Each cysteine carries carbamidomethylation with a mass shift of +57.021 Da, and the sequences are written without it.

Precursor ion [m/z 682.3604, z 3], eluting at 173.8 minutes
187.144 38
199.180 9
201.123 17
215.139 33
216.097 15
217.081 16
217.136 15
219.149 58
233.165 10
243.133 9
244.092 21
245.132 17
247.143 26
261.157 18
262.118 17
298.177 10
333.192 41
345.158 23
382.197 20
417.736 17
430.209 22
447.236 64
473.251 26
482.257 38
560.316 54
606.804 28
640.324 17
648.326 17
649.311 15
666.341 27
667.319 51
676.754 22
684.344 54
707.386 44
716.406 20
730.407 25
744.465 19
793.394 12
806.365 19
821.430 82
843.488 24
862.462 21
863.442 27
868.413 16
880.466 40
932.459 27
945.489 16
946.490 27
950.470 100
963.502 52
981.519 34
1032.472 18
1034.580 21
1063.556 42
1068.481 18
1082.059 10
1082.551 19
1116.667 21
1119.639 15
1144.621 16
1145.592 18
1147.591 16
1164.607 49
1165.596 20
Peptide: QLFHGTPVTIENFLNWK selected as M+1, probability 90%
Mods: none
Chemical formula: C97H142N24O25
Theoretical neutral mass: 2043.0578 Da
Protein: RWD domain-containing protein 1 (RWDD1, Q9H446)
Taxon: Homo sapiens
Residues whose order the peaks leave open: Q1-T6, P7-V8, W16-K17
Peak annotations:
y2+	333.19
y3+	447.24
y4+	560.32
y5+	707.39
y6+	821.43
y7+	950.47
y8+	1063.56
y9+	1164.61
b6+	684.34
b8+	880.47
b9+	981.52
y3-NH3+	430.21
y7-H2O+	932.46
b6-H2O+	666.34
b6-NH3+	667.32
b7-H2O++	382.20
b8-H2O+	862.46
b8-NH3+	863.44
b9-H2O+	963.50
b9-H2O++	482.26
int TI-CO	187.14
int VT	201.12
int TI	215.14
int EN-CO	216.10
int LF-CO	233.17
int IE	243.13
int EN	244.09
int LF	261.16
int NF	262.12
int TPV	298.18

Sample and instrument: The sample was obtained from Homo sapiens. Sample details: material: cell lysate tryptic digest; method: 1D RP UHPLC-MS/MS, 240 min gradient. Enzymatic digestion was performed using trypsin. Fragmentation | HCD.